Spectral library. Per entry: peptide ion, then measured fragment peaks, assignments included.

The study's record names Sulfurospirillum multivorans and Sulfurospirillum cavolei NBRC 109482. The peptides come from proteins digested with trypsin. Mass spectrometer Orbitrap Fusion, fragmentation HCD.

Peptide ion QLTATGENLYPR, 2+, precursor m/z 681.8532
-----
124.618,"2.6"
129.066,"3.9"
141.066,"3.5"
145.097,"4.9" internal TA-CO
169.134,"3.7"
173.092,"7.6" internal TA
175.119,"6.5" y1
196.145,"25.3"
197.129,"28.1" internal LT-H2O
214.155,"57.6" a2
215.139,"2.3" internal LT
224.139,"21.6" b2-H2O
225.123,"9.5" b2-NH3
232.075,"3.7"
242.150,"23.8" b2
255.145,"6.3" y2-NH3
256.129,"3.6" internal TAT-H2O
272.172,"39.4" y2
274.140,"2.6" internal TAT
281.161,"2.7"
298.176,"3.0"
308.161,"12.8"
325.187,"11.7" b3-H2O
326.171,"23.5" b3-NH3
343.198,"9.7" b3
345.159,"2.2"
351.203,"7.3"
369.213,"2.9"
378.214,"2.8"
379.198,"9.5"
396.224,"6.9" b4-H2O
397.208,"6.0" b4-NH3
435.236,"22.1" y3
452.251,"2.5"
475.241,"2.1" y8++
479.262,"3.6"
480.246,"6.8"
497.273,"2.1" b5-H2O
498.257,"7.6" b5-NH3
501.754,"3.2" y9-H2O++
537.268,"3.0"
548.320,"7.5" y4
552.278,"5.4" y10-H2O++
618.326,"3.0"
655.335,"2.2"
662.363,"22.2" y5
663.845,"21.5"
664.838,"2.6"
672.850,"65.4" prec-H2O++
791.406,"10.8" y6
848.428,"71.1" y7
910.466,"2.4" b9-H2O
911.448,"4.4" b9-NH3
918.491,"2.1"
931.465,"3.0" y8-H2O
949.475,"64.2" y8
1002.502,"3.1" y9-H2O
1019.539,"3.8"
1020.512,"42.8" y9
1073.528,"2.3" b10-H2O
1077.533,"3.3"
1103.550,"4.9" y10-H2O
1121.560,"100.0" y10
1234.645,"5.0" y11
-----
Posterior probability: 99%

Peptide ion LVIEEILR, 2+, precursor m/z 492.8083
-----
136.076,"2.8"
175.119,"6.9" y1
185.165,"58.1" a2
213.160,"25.6" b2
215.139,"5.2" internal IE-CO
243.134,"5.9" internal IE
271.177,"2.1" y2-NH3
288.203,"2.5" y2
326.244,"1.0" b3
372.177,"4.2" internal IEE
386.732,"2.0" y6++
401.287,"6.4" y3
485.261,"2.0" internal IEEI
530.330,"21.9" y4
641.363,"3.0" y5-H2O
659.373,"40.3" y5
736.437,"2.3"
772.457,"100.0" y6
871.526,"11.4" y7
-----
Posterior probability: 99%

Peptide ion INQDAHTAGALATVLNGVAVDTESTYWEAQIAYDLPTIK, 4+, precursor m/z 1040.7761
-----
120.081,"7.7"
129.102,"8.8" y1-H2O
130.086,"5.7" y1-NH3
136.076,"22.3" Imm-Y
147.113,"18.5" y1
159.092,"25.2" Imm-W
173.451,"83.7"
173.456,"38.2"
200.103,"6.1" internal AQ
201.123,"7.2" internal TV
228.134,"8.2" b2
260.197,"10.6" y2
268.165,"10.3"
271.140,"10.5" internal NGV
294.181,"6.8"
308.225,"5.1"
316.129,"9.1" internal WE
339.202,"4.9"
342.177,"5.3" internal NGVA
343.161,"6.7"
440.287,"7.4" y4-H2O
458.297,"100.0" y4
490.233,"11.8" b10++
516.230,"5.1"
526.253,"5.0"
546.776,"12.9" b11++
567.271,"9.8"
571.382,"30.5" y5
582.295,"5.9" b12++
582.796,"7.1" b12++ isotope
623.813,"52.0" b13-H2O++
632.817,"13.6" b13++
673.347,"39.8" b14-H2O++
682.352,"8.0" b14++
686.409,"15.9" y6
737.372,"5.3"
738.894,"7.5" b15++
796.416,"5.5"
815.919,"6.3" b17-NH3++
824.426,"25.8" b17++
849.473,"44.2" y7
851.401,"8.3" b8
851.954,"5.4"
900.473,"5.4" b19-H2O++
909.977,"8.3"
920.509,"65.0" y8
979.460,"21.6" b10
996.053,"10.9"
1033.593,"23.6" y9
1050.499,"5.5"
1092.546,"14.7" b11
1161.652,"20.9" y10
1163.579,"15.9" b12
1172.325,"8.5"
1232.691,"21.6" y11
1246.620,"8.1" b13-H2O
1264.627,"10.5" b13
1313.701,"5.3"
1345.686,"8.2" b14-H2O
1361.734,"16.3" y12
1363.697,"7.4" b14
1473.737,"5.0"
1477.785,"5.3"
1547.811,"15.2" y13
-----
Posterior probability: 99%